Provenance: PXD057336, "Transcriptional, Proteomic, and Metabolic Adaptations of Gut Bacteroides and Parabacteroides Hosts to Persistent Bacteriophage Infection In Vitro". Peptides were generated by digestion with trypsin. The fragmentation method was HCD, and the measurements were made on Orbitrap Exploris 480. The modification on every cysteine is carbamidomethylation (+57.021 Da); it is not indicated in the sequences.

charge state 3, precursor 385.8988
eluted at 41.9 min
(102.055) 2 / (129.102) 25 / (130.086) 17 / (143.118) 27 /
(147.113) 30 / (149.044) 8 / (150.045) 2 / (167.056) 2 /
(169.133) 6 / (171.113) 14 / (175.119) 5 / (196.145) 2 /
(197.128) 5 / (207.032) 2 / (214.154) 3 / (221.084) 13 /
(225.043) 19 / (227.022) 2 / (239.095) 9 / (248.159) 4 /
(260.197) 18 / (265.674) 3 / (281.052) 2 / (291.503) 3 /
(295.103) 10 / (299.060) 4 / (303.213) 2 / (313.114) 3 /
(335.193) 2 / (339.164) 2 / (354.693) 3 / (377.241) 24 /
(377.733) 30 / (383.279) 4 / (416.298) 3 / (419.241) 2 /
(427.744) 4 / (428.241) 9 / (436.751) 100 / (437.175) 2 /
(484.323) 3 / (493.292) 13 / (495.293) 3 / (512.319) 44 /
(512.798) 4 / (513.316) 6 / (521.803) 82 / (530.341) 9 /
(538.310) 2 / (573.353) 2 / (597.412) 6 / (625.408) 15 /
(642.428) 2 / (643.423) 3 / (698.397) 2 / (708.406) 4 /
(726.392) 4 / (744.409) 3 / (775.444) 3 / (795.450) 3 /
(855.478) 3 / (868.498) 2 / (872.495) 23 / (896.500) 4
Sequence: IGLPVRGQSTK
Confidence: 99%
Mods: none | Calculated mass: 1154.6772 Da
Fragment annotation: [(147.113, "y1"), (248.159, "y2"), (335.193, "y3"), (775.444, "y7"), (872.495, "y8"), (436.751, "y8 2+"), (291.503, "y8 3+"), (493.292, "y9 2+"), (521.803, "y10 2+"), (171.113, "b2"), (129.102, "y1-H2O"), (130.086, "y1-NH3"), (427.744, "y8-H2O 2+"), (428.241, "y8-NH3 2+"), (512.798, "y10-H2O 2+"), (143.118, "a2"), (169.133, "int PV-CO"), (197.128, "int PV"), (538.310, "int PVRGQ")]